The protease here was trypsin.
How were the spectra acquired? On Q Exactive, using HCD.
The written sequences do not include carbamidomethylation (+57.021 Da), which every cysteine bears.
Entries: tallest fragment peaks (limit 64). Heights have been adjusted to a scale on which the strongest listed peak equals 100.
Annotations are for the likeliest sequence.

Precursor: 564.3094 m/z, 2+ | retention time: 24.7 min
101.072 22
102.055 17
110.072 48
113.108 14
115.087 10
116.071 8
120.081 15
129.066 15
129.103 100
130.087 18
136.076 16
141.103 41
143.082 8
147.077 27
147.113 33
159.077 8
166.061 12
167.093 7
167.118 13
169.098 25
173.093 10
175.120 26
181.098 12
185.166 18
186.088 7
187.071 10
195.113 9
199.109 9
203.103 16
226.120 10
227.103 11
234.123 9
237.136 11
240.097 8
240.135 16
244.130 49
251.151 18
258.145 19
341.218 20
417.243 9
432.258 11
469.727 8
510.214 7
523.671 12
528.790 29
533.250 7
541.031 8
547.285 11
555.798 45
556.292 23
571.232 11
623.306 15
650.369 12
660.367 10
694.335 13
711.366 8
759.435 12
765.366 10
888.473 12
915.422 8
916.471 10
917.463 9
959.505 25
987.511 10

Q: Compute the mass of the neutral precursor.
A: 1126.604 Da, where the mass equals 2 times (m/z − 1.00728).

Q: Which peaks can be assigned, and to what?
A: 175.120 y1; 432.258 y3; 547.285 y4; 660.367 y5; 759.435 y6; 888.473 y7; 959.505 y8; 528.790 y9^2+; 169.098 b2; 240.135 b3; 141.103 a2; 555.798 parent-NH3^2+; 102.055 Imm-E

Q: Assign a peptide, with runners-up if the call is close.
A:
* APAEVIDKER: 99%